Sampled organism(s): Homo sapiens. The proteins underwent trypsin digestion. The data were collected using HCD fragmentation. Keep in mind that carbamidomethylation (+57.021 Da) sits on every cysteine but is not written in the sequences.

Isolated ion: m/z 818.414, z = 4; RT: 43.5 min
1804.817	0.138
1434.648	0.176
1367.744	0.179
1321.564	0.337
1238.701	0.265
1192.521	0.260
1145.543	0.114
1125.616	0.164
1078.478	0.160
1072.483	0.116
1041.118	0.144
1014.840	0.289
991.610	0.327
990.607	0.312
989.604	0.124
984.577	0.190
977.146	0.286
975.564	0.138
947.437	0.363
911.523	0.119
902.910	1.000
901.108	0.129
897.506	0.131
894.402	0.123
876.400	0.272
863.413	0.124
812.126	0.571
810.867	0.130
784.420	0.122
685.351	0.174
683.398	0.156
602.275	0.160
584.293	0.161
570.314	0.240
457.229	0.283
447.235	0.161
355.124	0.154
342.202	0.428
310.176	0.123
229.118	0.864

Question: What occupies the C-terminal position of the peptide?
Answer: Lysine, written K.

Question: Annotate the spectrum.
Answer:
310.176 y2 +YK
447.235 y3 +H
584.293 y4 +H
876.400 y6 +YE
947.437 y7 +A
1078.478 y8 +M
1192.521 y9 +N
1321.564 y10 +E
1434.648 y11 +L
810.867 y12 2+ +W
1804.817 y14 +PS
902.910 y14 2+
602.275 y14 3+
863.413 y21 3+
901.108 y22 3+ +L
977.146 y24 3+ +DL
1014.840 y25 3+ +L
229.118 b2 +DL
342.202 b3 +L
457.229 b4 +D
570.314 b5 +L
683.398 b6 +L
1238.701 b11
1367.744 b12 +E
894.402 y14-NH3 2+
1072.483 y17-NH3 2+

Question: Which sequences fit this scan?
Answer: DLLDLLVEAKQEVPSWLENMAYEHHYK
Certainty: 99%
Alternative assignments: none

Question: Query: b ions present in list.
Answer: b2, b3, b4, b5, b6, b11 and b12.

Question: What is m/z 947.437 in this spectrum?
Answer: m/z 947.437 is due to y7, that is, the last 7 residues (AYEHHYK), charge 1+.